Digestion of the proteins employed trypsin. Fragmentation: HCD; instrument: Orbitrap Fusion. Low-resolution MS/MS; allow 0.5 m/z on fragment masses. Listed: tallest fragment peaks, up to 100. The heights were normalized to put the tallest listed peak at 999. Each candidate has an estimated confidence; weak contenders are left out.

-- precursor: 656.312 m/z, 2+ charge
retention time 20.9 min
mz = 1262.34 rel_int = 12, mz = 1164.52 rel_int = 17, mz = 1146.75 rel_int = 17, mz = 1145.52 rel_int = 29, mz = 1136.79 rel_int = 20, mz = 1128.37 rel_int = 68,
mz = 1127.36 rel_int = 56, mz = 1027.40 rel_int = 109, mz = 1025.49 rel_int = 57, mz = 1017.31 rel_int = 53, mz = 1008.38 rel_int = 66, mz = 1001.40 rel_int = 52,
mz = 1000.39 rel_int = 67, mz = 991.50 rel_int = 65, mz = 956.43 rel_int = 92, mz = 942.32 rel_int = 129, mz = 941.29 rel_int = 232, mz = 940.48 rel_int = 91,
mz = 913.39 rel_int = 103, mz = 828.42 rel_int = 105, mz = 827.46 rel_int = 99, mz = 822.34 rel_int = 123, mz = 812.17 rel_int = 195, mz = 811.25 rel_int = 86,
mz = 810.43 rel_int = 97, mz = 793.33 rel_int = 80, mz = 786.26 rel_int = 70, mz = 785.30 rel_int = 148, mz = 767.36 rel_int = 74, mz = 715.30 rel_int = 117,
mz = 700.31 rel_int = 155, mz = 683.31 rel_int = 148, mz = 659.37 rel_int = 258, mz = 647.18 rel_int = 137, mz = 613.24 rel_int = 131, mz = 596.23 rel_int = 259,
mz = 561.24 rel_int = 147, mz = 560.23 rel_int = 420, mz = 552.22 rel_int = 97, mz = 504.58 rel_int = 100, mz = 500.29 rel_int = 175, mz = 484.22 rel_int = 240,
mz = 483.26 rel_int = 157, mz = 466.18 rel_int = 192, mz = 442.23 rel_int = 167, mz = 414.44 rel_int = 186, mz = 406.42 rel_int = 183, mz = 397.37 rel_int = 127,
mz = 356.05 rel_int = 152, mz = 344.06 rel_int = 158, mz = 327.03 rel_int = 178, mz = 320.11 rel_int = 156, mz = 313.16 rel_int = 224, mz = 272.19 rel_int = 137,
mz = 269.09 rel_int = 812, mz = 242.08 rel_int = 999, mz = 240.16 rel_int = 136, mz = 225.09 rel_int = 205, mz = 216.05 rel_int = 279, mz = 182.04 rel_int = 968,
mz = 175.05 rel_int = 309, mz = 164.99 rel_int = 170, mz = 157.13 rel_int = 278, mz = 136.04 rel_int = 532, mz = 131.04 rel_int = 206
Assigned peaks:
y1 +Y 182.04
y2 +S 269.09
y3 +S 356.05
y4 +Q 484.22
y8++ 500.29
b2 +IQ 242.08
b3 +A 313.16
b4 +E 442.23
b5 +K[Carbamyl] 613.24
b6 +S 700.31
b7 +Q 828.42
b8 +Q 956.43
y1-NH3 164.99
y4-H2O 466.18
b2-NH3 225.09
b5-NH3 596.23
b6-NH3 683.31
b7-H2O 810.43
b9-H2O 1025.49
p-H2O++ 647.18
immonium Y 136.04
Peptide call: IQAEK[Carbamyl]SQQSSY (confidence 0.90)
Modifications: carbamylation on K5; Molecular formula: C54H86N16O22; Calculated mass: 1310.6103 Da; Backbone bonds with an ion: 9 of 10; Neutral mass: 1310.609 Da; Residues whose order the peaks leave open: I1-Q2